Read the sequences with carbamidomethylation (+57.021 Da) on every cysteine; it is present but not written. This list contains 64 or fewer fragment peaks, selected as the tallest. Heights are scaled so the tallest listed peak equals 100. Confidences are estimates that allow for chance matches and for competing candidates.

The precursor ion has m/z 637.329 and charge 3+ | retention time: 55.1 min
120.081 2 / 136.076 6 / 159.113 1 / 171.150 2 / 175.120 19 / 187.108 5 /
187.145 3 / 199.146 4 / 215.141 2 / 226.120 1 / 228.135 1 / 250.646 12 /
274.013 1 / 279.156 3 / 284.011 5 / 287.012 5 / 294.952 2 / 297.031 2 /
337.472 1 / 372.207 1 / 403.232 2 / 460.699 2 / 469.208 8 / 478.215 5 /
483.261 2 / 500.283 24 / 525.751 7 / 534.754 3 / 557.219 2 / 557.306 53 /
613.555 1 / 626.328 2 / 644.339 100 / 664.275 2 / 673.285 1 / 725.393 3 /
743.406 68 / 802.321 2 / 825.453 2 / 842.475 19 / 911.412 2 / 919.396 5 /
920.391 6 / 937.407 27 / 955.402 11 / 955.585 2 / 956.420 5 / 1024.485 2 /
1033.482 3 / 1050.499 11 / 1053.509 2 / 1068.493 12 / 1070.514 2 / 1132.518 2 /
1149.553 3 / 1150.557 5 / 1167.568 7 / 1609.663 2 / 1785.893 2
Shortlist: {"LNGFGN[+0.9840]SYTLVVSGPLDR": 0.65, "LN[+0.9840]GFGNSYTLVVSGPLDR": 0.30}
The doubt is over which residue is modified.
Protein: Protocadherin alpha-C2 (PCDHAC2, Q9Y5I4); Taxon: Homo sapiens; Measured neutral mass: 1908.965 Da
Annotation for the first candidate:
  175.12 y1+
  403.23 y3+
  500.28 y4+
  250.65 y4++
  557.31 y5+
  279.16 y5++
  644.34 y6+
  743.41 y7+
  372.21 y7++
  842.48 y8+
  228.14 b2+
  1068.49 b10+
  1167.57 b11+
  483.26 y4-NH3+
  626.33 y6-H2O+
  725.39 y7-H2O+
  825.45 y8-NH3+
  937.41 b9-H2O+
  1050.50 b10-H2O+
  1149.55 b11-H2O+
  159.11 int(VS-CO)
  171.15 int(VV-CO)
  187.11 int(VS)
  187.15 int(TL-CO)
  199.15 int(VV)
  215.14 int(TL)
  120.08 immonium F
  136.08 immonium Y

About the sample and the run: Species: Homo sapiens. Digestion was done with trypsin. Ion dissociation was performed by HCD.